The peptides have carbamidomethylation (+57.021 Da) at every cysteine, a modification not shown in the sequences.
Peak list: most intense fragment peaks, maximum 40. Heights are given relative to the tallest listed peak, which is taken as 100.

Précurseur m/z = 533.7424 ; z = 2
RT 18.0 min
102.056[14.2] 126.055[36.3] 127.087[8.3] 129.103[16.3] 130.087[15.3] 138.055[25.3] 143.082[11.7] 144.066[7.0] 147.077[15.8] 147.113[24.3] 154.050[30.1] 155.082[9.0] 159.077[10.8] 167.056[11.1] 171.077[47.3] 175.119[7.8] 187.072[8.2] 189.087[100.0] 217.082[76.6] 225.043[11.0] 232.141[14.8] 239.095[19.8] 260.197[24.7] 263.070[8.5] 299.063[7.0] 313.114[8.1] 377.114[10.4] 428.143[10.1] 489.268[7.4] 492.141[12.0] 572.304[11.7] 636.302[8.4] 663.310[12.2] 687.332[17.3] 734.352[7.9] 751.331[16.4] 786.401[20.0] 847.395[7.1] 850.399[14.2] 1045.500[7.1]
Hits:
  SEVDM(ox)NDIK (prob. 0.99)
Molecular formula: C42H71N11O19S | Calculated monoisotopic mass: 1065.4648 Da | Error: +5.1 ppm | Matched intensity: 53% | Bond coverage: 6 of 8 | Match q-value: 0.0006 | Precursor neutral mass: 1065.470 Da
Fragment ions: 102.056 [imm. E] | 129.103 [y1-H2O] | 130.087 [y1-NH3] | 147.113 [y1] | 189.087 [a2] | 217.082 [b2] | 260.197 [y2] | 377.114 [internal DM(ox)N] | 489.268 [y4] | 492.141 [internal DM(ox)ND] | 572.304 [y5-CH4SO] | 636.302 [y5] | 687.332 [y6-CH4SO] | 751.331 [y6] | 786.401 [y7-CH4SO] | 850.399 [y7]

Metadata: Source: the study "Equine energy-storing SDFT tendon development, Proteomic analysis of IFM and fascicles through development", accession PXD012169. The sample under study is from Equus caballus. The sample: material: superficial digital flexor tendon interfascicular matrix. Proteins were subjected to digestion with trypsin. Analysis was carried out on Q Exactive.